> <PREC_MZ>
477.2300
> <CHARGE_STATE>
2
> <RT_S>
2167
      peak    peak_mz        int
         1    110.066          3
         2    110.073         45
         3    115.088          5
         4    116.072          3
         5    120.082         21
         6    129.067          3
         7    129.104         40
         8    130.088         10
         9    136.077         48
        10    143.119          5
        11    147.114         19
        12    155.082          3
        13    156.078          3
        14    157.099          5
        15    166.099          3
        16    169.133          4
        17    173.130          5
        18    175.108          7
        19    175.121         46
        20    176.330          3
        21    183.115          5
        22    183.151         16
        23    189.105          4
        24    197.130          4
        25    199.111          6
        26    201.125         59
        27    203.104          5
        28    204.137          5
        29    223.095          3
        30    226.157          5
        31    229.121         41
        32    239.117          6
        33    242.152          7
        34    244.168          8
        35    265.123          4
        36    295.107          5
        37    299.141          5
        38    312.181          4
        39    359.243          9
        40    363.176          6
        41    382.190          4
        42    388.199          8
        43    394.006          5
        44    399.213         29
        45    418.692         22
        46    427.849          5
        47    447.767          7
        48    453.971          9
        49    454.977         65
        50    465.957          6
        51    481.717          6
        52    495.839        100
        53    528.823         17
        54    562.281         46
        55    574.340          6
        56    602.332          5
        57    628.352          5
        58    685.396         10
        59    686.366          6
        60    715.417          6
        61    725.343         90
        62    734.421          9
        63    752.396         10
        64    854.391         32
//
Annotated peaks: y1 175.121 | y2 312.181 | y3 399.213 | y4 562.281 | y5 725.343 | y5 2+ 363.176 | y6 854.391 | b2 229.121 | y3-NH3 382.190 | y6-H2O 2+ 418.692 | a2 201.125 | immonium H 110.073 | immonium Y 136.077
Sequence: VEYYSHR
P(correct): 0.99
Alternatives: nothing close
Elemental formula: C43H60N12O13; Bond coverage: 6 of 6; Protein: Copine-7 (CPNE7, Q9UBL6); Location: 607-613; Taxon: Homo sapiens; Neutral mass: 952.445 Da

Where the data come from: The sample derives from Homo sapiens. The spectra were recorded with HCD fragmentation.